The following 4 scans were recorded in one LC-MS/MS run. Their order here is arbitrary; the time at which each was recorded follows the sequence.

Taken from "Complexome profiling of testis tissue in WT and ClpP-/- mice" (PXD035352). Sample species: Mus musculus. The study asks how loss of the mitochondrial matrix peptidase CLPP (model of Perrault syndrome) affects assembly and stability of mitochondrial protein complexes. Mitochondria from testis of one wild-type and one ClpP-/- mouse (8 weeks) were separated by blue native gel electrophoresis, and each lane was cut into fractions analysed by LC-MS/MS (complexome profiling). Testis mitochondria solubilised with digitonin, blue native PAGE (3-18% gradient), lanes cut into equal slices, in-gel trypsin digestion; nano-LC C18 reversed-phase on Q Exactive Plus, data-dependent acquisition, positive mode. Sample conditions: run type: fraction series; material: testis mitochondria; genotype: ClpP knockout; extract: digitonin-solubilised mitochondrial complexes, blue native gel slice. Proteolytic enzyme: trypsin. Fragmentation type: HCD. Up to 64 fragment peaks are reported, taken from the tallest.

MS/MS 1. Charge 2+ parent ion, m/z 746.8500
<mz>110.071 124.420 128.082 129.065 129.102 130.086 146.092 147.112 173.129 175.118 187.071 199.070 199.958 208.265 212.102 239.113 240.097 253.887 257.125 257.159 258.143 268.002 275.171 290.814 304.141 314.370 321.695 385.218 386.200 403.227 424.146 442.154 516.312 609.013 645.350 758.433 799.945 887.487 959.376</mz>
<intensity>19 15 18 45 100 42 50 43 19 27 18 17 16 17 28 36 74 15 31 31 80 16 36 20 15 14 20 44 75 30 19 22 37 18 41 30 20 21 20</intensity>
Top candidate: QQSDM(ox)ELEIQQK (confident)
Peak identities: 147.112 y1 | 275.171 y2 | 403.227 y3 | 516.312 y4 | 645.350 y5 | 758.433 y6 | 887.487 y7 | 257.125 b2 | 129.102 y1-18 | 130.086 y1-17 | 257.159 y2-18 | 258.143 y2-17 | 385.218 y3-18 | 386.200 y3-17 | 239.113 b2-18 | 240.097 b2-17 | 442.154 b4-17 | 959.376 b8-18
Recorded at 19.3 min

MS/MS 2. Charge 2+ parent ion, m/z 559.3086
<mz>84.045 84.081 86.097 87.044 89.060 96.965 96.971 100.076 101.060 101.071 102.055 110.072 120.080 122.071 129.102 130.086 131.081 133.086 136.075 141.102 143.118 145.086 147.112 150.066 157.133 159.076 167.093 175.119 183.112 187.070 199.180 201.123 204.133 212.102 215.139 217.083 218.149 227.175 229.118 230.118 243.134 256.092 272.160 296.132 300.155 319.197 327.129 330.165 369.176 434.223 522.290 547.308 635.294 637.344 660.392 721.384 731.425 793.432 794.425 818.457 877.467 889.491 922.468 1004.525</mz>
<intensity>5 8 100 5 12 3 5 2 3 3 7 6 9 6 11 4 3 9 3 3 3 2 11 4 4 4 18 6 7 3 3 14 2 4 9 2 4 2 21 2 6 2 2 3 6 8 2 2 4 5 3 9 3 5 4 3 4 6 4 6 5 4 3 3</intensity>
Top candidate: LDASAILDTAK (confident)
Peak identities: 147.112 y1 | 218.149 y2 | 319.197 y3 | 434.223 y4 | 547.308 y5 | 660.392 y6 | 731.425 y7 | 818.457 y8 | 889.491 y9 | 1004.525 y10 | 229.118 b2 | 300.155 b3 | 129.102 y1-18 | 130.086 y1-17 | 369.176 b4-18 | 201.123 a2 | 272.160 a3 | 131.081 internal AS-28 | 159.076 internal AS | 187.070 internal DA | 199.180 internal IL-28 | 217.083 internal DT | 227.175 internal IL | 330.165 internal LDT | 84.081 immonium K-17 | 86.097 immonium L/I
Recorded at 29.7 min

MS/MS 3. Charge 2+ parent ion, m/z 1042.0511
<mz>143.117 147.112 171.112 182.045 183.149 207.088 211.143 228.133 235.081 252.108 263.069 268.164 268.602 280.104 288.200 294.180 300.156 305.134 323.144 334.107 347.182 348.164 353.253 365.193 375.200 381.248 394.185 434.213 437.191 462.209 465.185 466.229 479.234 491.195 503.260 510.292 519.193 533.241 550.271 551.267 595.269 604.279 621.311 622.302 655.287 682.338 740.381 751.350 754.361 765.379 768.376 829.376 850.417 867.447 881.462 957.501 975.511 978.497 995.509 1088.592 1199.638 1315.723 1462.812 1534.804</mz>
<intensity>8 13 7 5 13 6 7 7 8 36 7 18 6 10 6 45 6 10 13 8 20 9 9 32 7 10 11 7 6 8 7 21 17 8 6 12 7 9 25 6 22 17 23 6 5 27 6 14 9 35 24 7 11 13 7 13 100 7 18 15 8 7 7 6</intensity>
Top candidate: LNHNAAFVQIPIGLEGDFK (confident)
Peak identities: 147.112 y1 | 294.180 y2 | 466.229 y4 | 595.269 y5 | 765.379 y7 | 975.511 y9 | 1088.592 y10 | 1315.723 y12 | 228.133 b2 | 365.193 b3 | 479.234 b4 | 550.271 b5 | 621.311 b6 | 768.376 b7 | 867.447 b8 | 995.509 b9 | 957.501 y9-18 | 1199.638 y11-17 | 347.182 b3-18 | 348.164 b3-17 | 462.209 b4-17 | 533.241 b5-17 | 604.279 b6-17 | 751.350 b7-17 | 850.417 b8-17 | 740.381 a7 | 143.117 internal IG-28 | 171.112 internal IG | 183.149 internal IP-28 | 211.143 internal IP | 252.108 internal NH | 268.164 internal PIG | 300.156 internal GLE | 323.144 internal HNA | 375.200 internal FVQ | 381.248 internal IPIG | 394.185 internal HNAA | 437.191 internal NHNA | 510.292 internal PIGLE
Recorded at 37.5 min

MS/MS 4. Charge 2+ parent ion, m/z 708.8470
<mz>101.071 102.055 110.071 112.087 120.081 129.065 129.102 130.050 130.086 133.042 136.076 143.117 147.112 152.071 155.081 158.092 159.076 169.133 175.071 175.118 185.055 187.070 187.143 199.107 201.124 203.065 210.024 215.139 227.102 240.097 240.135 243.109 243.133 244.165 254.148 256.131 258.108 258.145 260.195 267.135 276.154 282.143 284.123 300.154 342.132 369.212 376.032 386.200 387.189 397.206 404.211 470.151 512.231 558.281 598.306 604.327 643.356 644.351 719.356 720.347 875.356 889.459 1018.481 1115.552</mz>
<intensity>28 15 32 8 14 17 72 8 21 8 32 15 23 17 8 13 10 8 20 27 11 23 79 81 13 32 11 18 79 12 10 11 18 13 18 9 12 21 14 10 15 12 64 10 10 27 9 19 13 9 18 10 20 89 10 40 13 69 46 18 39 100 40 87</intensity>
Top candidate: DSVPEGIDSLQEK (confident)
Peak identities: 147.112 y1 | 276.154 y2 | 404.211 y3 | 604.327 y5 | 719.356 y6 | 889.459 y8 | 1115.552 y10 | 558.281 y10^2 | 203.065 b2 | 129.102 y1-18 | 130.086 y1-17 | 258.145 y2-18 | 386.200 y3-18 | 387.189 y3-17 | 185.055 b2-18 | 284.123 b3-18 | 175.071 a2 | 282.143 internal EGI-18 | 300.154 internal EGI | 397.206 internal PEGI | 512.231 internal PEGID | 101.071 immonium Q | 102.055 immonium E
Recorded at 25.1 min